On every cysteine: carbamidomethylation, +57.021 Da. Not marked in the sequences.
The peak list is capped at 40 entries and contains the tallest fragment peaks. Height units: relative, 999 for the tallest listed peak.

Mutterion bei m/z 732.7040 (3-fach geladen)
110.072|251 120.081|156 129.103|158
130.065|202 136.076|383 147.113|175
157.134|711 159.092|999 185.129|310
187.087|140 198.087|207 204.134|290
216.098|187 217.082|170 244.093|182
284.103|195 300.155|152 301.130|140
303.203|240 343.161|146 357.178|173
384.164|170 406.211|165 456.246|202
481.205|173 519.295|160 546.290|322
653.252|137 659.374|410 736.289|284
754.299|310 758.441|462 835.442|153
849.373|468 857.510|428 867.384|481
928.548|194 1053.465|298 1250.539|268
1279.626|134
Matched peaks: {"110.072": "immonium H", "129.103": "y1-H2O", "147.113": "y1", "159.092": "immonium W", "198.087": "int NT-H2O", "204.134": "y2", "216.098": "int NT", "217.082": "a2", "244.093": "int NE", "301.130": "int WN", "303.203": "y3", "343.161": "int NEV", "357.178": "int INE", "456.246": "int VINE", "481.205": "b4", "546.290": "y5", "653.252": "b6", "659.374": "y6", "736.289": "b7-H2O", "754.299": "b7", "758.441": "y7", "849.373": "b8-H2O", "857.510": "y8", "867.384": "b8", "928.548": "y9", "1053.465": "b9", "1250.539": "b11-H2O"}
Putative peptide: DEVHGDTIWNTAVVINEVGK
Estimated confidence: 99%
Runners-up: none
Precursor error: +2.0 ppm
Share of listed intensity explained: 72%
Cleavages seen: 13 of 19
Source protein: Beta-ureidopropionase (LOC118273907, A0A9R0DBG0)
Organism: Spodoptera frugiperda
Precursor neutral mass: 2195.090 Da
Order taken from the database: D1-H4, G5-D6, N10-T11, N16-E17

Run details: The study covers Spodoptera frugiperda and Trichoplusia ni. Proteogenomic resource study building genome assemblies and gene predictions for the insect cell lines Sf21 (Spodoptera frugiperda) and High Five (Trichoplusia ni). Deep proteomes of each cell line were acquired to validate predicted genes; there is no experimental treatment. Recorded for this sample: strain: Sf21; material: cells; extract: tryptic peptides, high pH reversed-phase prefractionated; method: MaxQuant Andromeda peak list, HCD FTMS. Protein digestion was performed with trypsin. Note that fragments of known charge are reported as if singly charged.